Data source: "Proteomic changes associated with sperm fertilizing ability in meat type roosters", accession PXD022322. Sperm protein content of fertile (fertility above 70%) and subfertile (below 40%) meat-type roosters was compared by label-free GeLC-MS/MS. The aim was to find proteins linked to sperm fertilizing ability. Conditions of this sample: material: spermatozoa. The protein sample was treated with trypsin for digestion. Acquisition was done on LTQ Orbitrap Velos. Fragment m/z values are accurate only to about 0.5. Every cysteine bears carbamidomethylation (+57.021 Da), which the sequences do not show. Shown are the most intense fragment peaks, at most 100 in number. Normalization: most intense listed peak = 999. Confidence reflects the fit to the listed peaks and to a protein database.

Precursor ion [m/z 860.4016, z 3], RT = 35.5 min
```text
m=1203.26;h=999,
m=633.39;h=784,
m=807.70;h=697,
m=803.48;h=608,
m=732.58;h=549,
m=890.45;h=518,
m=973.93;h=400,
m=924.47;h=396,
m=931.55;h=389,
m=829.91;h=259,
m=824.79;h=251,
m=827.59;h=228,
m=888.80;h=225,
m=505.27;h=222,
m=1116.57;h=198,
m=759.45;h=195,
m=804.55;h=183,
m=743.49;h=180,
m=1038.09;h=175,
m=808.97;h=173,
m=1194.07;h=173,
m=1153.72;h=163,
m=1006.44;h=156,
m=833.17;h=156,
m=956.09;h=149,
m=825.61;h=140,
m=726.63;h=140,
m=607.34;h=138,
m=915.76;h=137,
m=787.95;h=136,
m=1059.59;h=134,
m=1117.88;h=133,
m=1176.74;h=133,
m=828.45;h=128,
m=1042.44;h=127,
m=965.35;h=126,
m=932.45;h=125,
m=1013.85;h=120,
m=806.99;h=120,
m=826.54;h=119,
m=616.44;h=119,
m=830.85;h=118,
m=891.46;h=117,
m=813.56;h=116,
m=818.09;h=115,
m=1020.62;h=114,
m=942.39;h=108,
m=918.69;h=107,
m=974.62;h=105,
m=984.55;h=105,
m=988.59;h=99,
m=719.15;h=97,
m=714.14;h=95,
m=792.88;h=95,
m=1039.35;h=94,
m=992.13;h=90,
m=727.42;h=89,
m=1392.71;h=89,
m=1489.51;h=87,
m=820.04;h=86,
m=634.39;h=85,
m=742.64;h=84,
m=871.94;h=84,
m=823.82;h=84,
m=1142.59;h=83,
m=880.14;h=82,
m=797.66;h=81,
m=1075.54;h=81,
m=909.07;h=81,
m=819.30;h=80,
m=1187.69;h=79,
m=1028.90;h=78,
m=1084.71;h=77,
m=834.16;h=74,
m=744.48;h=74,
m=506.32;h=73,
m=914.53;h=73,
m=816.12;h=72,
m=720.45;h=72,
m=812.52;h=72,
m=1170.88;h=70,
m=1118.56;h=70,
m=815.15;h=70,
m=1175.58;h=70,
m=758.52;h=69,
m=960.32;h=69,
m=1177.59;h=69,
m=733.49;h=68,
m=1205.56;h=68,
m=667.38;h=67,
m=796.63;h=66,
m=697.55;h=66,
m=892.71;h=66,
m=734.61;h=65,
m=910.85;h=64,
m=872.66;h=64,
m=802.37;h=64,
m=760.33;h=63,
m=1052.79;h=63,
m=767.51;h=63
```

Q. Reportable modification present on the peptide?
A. Yes, report oxidation on M8 and oxidation on M12.

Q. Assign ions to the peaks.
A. {"505.27": "y4", "506.32": "y4 13C", "633.39": "y5", "634.39": "y5 13C", "732.58": "y12^2+ or y6", "743.49": "b7", "744.48": "b7 13C", "803.48": "y7", "804.55": "y7 13C", "880.14": "b15-H2O^2+", "890.45": "b8", "891.46": "b8 13C", "914.53": "y8-NH3", "924.47": "b16^2+", "931.55": "y8", "932.45": "y8 13C", "973.93": "b17^2+", "1038.09": "b18^2+", "1059.59": "y9", "1084.71": "y18^2+", "1116.57": "b10", "1153.72": "b20^2+", "1187.69": "y10", "1194.07": "b21-H2O^2+", "1203.26": "b21^2+", "1392.71": "b12"}

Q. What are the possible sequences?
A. {"AVIKDTDM[Oxidation]PEEM[Oxidation]QQQAVQCAVR": "very high"}

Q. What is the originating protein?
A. Dynein light chain (DYL2, E1C5T9), residues 6 to 27.

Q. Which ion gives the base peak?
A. Peak m/z 1203.26 -> b21^2+: the first 21 residues (AVIKDTDMPEEMQQQAVQCAV), charge 2+.